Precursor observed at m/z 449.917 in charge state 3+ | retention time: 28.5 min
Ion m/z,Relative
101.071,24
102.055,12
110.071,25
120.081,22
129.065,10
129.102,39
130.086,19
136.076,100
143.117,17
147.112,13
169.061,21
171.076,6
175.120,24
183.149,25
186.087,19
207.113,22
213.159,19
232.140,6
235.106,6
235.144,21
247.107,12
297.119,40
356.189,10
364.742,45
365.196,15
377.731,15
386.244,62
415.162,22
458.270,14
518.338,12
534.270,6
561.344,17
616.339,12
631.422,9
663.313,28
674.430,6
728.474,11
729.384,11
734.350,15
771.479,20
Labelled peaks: 147.112 -> y1 +K, 561.344 -> y4 +SK[Carbamyl]R, 674.430 -> y5 +L, 771.479 -> y6 +P, 386.244 -> y6^2+, 129.102 -> y1-H2O, 130.086 -> y1-NH3, 377.731 -> y6-NH3^2+, 169.061 -> b2-H2O, 297.119 -> b3-H2O, 102.055 -> a1, 101.071 -> imm Q, 136.076 -> imm Y
Assignment: EGQYVPLSK[Carbamyl]RK (confidence 35%)
Observed mass: 1346.729 Da

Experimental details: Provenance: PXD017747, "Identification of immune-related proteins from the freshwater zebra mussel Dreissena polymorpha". Taxon: Dreissena polymorpha. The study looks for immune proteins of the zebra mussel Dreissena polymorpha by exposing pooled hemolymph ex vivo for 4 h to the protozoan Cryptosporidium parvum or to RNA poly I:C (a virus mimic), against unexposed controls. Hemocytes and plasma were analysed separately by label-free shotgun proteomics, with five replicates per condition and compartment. Protease for the digest: trypsin. The mass spectrometer used for acquisition was Q Exactive HF.